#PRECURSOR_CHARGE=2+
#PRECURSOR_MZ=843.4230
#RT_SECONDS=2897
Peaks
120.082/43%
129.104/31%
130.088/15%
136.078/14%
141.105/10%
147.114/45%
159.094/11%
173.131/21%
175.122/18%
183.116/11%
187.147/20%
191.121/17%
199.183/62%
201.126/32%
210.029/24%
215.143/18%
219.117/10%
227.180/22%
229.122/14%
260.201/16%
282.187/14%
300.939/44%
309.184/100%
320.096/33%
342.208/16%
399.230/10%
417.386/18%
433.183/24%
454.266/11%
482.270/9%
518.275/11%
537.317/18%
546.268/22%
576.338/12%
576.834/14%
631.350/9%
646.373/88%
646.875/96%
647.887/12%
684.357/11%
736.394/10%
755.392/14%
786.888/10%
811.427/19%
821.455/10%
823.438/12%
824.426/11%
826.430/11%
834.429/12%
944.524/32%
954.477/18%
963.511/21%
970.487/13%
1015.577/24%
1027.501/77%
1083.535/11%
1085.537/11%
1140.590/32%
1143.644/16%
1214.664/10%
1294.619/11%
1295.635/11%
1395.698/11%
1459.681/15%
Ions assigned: 1027.501 (y9) | 199.183 (a2) | 147.114 (y1) | 320.096 (DGM[+15.9949] internal) | 1140.590 (y10) | 129.104 (y1-H2O) | 433.183 (IDGM[+15.9949] internal) | 546.268 (b5) | 227.180 (b2) | 963.511 (y9-CH4SO) | 811.427 (p-CH4SO++) | 537.317 (y4) | 342.208 (b3) | 260.201 (y2) | 1459.681 (y13) | 130.088 (y1-NH3) | 755.392 (y6) | 136.078 (imm. Y) | 970.487 (y8) | 834.429 (p-H2O++) | 826.430 (b8-H2O) | 518.275 (a5) | 684.357 (y5) | 399.230 (b4) | 786.888 (y14++) | 482.270 (b5-CH4SO)
Candidates, best first: {"LIDGM[+15.9949]LGQSAM[+15.9949]NYLK": 0.99}
Precursor error: +8.9 ppm; Explained intensity: 40%; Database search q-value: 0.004; Order not shown by the fragments: Q8-S9, N12-Y13

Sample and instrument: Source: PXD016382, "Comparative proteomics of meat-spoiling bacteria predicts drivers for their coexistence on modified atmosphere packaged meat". Sample details: material: bacterial cells; medium: meat simulation medium; time: exponential growth phase. Enzymatic digestion was performed using trypsin. Acquisition: HCD on Q Exactive HF-X.